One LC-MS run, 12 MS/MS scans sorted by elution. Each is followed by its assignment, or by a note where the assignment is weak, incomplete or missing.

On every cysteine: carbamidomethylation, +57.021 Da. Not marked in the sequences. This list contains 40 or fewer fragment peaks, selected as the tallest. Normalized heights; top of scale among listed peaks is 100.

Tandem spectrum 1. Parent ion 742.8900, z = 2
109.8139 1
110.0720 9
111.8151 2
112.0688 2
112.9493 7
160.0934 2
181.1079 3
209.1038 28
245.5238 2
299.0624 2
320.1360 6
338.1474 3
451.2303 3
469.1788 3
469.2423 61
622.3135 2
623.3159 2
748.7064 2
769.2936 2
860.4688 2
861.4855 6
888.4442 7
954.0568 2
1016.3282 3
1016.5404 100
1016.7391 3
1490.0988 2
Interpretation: unassigned
Precursor neutral mass: 1483.765 Da

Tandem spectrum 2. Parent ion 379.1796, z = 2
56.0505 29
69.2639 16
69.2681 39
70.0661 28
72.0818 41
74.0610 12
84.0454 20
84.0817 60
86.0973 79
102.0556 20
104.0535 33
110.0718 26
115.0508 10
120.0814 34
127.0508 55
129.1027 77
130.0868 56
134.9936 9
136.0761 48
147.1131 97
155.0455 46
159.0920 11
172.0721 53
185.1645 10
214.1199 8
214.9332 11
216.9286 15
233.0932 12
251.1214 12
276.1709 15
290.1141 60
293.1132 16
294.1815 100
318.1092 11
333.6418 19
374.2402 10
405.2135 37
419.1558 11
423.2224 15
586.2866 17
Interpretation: no reliable match
Precursor neutral mass: 756.345 Da

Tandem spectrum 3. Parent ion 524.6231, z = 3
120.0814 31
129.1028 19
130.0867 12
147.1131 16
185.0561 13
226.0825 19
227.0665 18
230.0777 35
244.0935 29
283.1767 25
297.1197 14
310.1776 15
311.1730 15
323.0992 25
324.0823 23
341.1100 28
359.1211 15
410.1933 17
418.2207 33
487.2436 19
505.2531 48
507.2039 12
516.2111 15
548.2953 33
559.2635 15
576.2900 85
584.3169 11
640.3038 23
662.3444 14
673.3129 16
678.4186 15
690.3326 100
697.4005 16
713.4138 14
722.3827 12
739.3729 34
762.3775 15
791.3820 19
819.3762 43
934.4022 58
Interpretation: LRQWLIDQIDSGK [unlikely, 35%]; or KHKQGFLNEETLK [unlikely, 20%]
Different peptides fit this precursor.
Precursor neutral mass: 1570.847 Da
Peak assignments for the leading candidate:
120.0814 31 ?
129.1028 19 y1-H2O
130.0867 12 y1-NH3
147.1131 16 y1
185.0561 13 ?
226.0825 19 ?
227.0665 18 ?
230.0777 35 ?
244.0935 29 ?
283.1767 25 ?
297.1197 14 ?
310.1776 15 ?
311.1730 15 ?
323.0992 25 ?
324.0823 23 ?
341.1100 28 ?
359.1211 15 ?
410.1933 17 ?
418.2207 33 ?
487.2436 19 ?
505.2531 48 ?
507.2039 12 ?
516.2111 15 ?
548.2953 33 ?
559.2635 15 ?
576.2900 85 ?
584.3169 11 ?
640.3038 23 ?
662.3444 14 ?
673.3129 16 ?
678.4186 15 ?
690.3326 100 ?
697.4005 16 ?
713.4138 14 ?
722.3827 12 ?
739.3729 34 ?
762.3775 15 y7
791.3820 19 ?
819.3762 43 ?
934.4022 58 ?

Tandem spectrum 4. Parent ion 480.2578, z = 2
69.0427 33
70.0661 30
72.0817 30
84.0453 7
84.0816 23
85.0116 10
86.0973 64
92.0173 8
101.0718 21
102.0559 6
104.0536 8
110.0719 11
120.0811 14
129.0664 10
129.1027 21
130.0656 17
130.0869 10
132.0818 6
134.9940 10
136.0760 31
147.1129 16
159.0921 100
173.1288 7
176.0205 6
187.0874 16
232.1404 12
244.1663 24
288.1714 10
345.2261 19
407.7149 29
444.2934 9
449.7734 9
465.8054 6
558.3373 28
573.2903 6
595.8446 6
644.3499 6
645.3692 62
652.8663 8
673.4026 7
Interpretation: not identified
Precursor neutral mass: 958.501 Da

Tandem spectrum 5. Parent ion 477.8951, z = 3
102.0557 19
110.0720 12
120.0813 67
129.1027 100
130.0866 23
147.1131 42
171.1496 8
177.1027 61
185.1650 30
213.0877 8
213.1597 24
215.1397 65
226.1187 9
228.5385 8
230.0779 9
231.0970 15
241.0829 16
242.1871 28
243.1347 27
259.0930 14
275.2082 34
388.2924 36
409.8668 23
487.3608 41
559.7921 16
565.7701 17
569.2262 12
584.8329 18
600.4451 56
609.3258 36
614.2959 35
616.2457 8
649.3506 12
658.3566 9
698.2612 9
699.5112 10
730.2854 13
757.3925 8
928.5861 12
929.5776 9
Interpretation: not identified
Precursor neutral mass: 1430.663 Da

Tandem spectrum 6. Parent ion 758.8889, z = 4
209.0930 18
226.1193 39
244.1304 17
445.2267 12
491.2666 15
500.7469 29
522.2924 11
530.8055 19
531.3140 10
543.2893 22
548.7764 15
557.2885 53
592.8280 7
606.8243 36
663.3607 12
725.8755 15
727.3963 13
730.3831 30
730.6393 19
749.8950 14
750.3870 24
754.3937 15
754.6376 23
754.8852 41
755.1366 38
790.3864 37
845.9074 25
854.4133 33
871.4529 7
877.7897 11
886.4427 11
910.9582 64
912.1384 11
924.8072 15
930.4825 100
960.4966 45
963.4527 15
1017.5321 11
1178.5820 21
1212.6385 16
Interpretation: no confident match
Precursor neutral mass: 3031.526 Da

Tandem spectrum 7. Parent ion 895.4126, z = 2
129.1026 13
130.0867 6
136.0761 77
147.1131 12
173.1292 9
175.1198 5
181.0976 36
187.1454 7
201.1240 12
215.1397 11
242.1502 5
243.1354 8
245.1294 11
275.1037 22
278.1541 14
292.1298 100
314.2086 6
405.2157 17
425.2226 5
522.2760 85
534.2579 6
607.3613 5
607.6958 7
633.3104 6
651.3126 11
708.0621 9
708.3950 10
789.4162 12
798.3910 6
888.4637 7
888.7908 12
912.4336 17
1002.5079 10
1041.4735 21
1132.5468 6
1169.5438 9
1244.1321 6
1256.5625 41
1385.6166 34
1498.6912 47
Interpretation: unidentified
Precursor neutral mass: 1788.811 Da

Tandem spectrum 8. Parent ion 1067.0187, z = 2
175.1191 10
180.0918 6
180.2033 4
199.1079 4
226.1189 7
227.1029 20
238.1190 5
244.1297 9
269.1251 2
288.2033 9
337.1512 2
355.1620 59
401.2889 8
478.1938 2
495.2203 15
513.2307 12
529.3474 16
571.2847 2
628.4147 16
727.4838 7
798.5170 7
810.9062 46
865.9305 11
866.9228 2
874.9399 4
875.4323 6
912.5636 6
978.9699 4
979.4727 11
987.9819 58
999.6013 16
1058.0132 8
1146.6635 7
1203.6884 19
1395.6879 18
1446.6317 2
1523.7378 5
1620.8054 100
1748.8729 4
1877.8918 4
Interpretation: unidentified
Precursor neutral mass: 2132.023 Da

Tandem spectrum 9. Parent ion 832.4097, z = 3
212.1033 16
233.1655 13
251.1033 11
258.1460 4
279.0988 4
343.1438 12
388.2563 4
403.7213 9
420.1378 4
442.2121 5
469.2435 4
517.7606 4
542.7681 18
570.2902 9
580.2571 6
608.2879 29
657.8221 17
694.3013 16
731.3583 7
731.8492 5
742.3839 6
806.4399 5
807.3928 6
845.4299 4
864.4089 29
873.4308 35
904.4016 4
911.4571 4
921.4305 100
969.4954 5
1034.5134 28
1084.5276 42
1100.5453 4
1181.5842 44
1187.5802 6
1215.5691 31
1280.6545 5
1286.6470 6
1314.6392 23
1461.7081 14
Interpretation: no peptide assigned
Precursor neutral mass: 2494.207 Da

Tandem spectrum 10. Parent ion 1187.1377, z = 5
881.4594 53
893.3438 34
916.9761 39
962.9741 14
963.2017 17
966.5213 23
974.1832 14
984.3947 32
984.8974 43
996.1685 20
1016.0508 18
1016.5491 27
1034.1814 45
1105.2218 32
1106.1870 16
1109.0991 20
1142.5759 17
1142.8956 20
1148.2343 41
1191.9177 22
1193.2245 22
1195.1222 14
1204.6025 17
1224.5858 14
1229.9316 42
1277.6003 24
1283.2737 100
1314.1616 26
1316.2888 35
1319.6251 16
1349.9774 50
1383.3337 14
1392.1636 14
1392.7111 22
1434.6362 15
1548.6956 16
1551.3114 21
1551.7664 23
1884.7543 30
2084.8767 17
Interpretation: none found
Precursor neutral mass: 5930.652 Da

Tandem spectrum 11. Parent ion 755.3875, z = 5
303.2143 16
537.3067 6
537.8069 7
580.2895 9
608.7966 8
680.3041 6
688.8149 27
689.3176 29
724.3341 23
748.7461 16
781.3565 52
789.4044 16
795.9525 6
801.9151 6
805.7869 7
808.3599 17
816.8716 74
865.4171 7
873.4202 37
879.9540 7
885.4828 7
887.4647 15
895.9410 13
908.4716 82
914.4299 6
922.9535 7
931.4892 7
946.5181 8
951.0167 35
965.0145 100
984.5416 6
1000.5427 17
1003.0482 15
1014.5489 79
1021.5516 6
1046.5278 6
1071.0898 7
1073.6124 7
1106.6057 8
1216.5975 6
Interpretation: no peptide assigned
Precursor neutral mass: 3771.901 Da

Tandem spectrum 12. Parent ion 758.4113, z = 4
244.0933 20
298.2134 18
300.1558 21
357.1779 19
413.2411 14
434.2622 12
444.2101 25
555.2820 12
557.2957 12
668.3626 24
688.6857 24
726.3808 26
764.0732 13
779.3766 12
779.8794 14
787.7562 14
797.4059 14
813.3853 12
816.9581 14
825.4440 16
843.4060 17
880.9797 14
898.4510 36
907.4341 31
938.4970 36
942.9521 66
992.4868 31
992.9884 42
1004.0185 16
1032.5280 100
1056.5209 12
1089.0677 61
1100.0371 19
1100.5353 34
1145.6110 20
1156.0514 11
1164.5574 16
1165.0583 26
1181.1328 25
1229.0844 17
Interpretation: no reliable match
Precursor neutral mass: 3029.616 Da

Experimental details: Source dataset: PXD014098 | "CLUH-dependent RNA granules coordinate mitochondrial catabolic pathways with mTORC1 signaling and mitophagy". The sample analysed here came from Mus musculus. The study asks how the mRNA-binding protein CLUH organises mitochondrial metabolism in liver cells in response to nutrients. Label-free proteomics compared primary hepatocytes from liver-specific Cluh knockout mice and wild-type littermates, under basal glucose-rich medium and after 2 h of HBSS starvation. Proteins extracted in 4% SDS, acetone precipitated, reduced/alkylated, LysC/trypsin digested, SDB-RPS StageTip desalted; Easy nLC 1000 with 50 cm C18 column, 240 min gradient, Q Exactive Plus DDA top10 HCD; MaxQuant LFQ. Conditions of this sample: material: primary hepatocytes; genotype: liver-specific Cluh knockout. Protease used: trypsin. MS2 fragmentation method: HCD.